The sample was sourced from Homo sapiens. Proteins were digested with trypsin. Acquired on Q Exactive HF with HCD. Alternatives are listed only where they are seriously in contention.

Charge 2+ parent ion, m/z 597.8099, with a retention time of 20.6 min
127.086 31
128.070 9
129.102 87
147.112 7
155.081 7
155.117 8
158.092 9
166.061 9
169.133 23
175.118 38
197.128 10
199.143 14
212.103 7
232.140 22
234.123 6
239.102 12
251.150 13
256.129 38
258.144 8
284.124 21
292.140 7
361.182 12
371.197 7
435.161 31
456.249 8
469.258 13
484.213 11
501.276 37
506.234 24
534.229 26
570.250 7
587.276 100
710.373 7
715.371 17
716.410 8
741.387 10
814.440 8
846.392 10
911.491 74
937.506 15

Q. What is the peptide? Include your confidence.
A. [+26.0157]-QEPVKPEEGR [0.90]

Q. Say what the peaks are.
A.
127.086 → a1
155.081 → b1
158.092 → y1-NH3
169.133 → internal PV-CO
175.118 → y1
197.128 → internal PV
232.140 → y2
256.129 → a2
284.124 → b2
361.182 → y3
456.249 → y8(2+)
570.250 → y5-NH3
587.276 → y5
715.371 → y6
814.440 → y7
911.491 → y8

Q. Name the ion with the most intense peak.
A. The signal at m/z 587.276 corresponds to y5, namely the last 5 residues (PEEGR), charge 1+.